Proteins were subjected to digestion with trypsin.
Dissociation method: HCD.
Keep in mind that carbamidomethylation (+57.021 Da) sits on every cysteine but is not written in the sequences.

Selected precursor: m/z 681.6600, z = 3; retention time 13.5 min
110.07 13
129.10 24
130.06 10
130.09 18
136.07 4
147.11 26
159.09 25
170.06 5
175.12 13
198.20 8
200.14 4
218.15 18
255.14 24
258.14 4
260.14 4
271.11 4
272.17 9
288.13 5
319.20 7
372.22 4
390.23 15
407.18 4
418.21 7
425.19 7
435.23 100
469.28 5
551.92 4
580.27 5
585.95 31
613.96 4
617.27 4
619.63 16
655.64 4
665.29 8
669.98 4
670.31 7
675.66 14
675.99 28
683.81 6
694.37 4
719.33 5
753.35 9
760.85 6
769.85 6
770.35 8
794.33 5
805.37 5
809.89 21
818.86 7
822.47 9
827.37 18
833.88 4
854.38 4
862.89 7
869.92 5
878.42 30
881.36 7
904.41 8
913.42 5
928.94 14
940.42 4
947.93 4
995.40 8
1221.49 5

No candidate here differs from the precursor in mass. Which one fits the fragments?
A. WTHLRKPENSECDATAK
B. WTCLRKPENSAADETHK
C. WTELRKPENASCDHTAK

Select A (WTHLRKPENSECDATAK).

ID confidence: 99%
Explained peaks: 110.07: immonium H; 129.10: y1-H2O; 130.09: y1-NH3; 147.11: y1; 159.09: immonium W; 200.14: y2-H2O; 218.15: y2; 260.14: a2; 288.13: b2; 319.20: y3; 372.22: y4-H2O; 390.23: y4; 407.18: b3-H2O; 425.19: b3; 585.95: y15+++; 619.63: y16+++; 665.29: y6; 675.66: precursor-H2O+++; 675.99: precursor-NH3+++; 694.37: b5; 753.35: y13++; 760.85: b12-H2O++; 769.85: b12++; 770.35: b12++ isotope; 794.33: y7; 809.89: y14++; 818.86: b13-NH3++; 822.47: b6; 827.37: b13++; 854.38: b14-NH3++; 862.89: b14++; 869.92: y15-NH3++; 878.42: y15++; 881.36: y8; 904.41: b15-H2O++; 913.42: b15++; 928.94: y16++; 940.42: b16-NH3++; 995.40: y9; 1221.49: y11